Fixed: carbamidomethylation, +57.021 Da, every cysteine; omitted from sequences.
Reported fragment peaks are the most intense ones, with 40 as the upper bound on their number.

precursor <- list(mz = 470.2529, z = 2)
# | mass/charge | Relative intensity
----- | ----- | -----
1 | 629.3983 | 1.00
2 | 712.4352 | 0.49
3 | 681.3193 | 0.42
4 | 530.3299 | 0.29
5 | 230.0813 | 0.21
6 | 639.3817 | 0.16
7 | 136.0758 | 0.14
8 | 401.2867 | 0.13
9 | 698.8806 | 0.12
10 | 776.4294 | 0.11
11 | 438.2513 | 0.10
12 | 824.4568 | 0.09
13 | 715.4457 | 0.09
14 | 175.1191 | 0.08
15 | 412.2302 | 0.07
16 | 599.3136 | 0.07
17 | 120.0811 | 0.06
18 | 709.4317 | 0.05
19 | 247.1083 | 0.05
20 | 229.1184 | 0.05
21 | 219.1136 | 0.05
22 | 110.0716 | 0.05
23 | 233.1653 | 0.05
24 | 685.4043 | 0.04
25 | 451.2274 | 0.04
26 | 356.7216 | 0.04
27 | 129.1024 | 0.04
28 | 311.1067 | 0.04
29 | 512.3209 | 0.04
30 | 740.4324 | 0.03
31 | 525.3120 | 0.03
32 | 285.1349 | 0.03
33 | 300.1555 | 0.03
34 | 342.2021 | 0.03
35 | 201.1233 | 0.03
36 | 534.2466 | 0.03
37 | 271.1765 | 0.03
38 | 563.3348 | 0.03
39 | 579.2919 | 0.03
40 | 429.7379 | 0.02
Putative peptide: YM[Oxidation]VELLR
Confidence in the match: near certain
Chemical formula: C42H70N10O12S
Monoisotopic mass: 938.4895 Da
Mass error: +1.8 ppm
Intensity explained: 58%
Bond coverage: 5 of 6
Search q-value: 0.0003
From protein: dihydroxy-acid dehydratase (PPAR00522_LOCUS10829, A0A7S0YG48)
Neutral mass: 938.491 Da
Peak labels: 175.1191 [y1], 401.2867 [y3], 530.3299 [y4], 629.3983 [y5], 776.4294 [y6], 311.1067 [b2], 271.1765 [y2-NH3], 512.3209 [y4-H2O], 712.4352 [y6-CH4SO], 247.1083 [b2-CH4SO], 438.2513 [precursor-CH4SO²⁺], 201.1233 [internal-VE-CO], 229.1184 [internal-VE], 342.2021 [internal-VEL], 136.0758 [immonium Y]

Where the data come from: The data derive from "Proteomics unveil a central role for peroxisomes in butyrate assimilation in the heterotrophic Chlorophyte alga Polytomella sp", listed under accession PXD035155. The sample comes from Polytomella sp. SAG 198.80. Sample conditions: strain: SAG 198.80; material: cells; medium: HAP medium with acetate (1 gC/L); time: exponential growth phase. The digest was prepared with trypsin. Acquisition instrument: Q Exactive HF.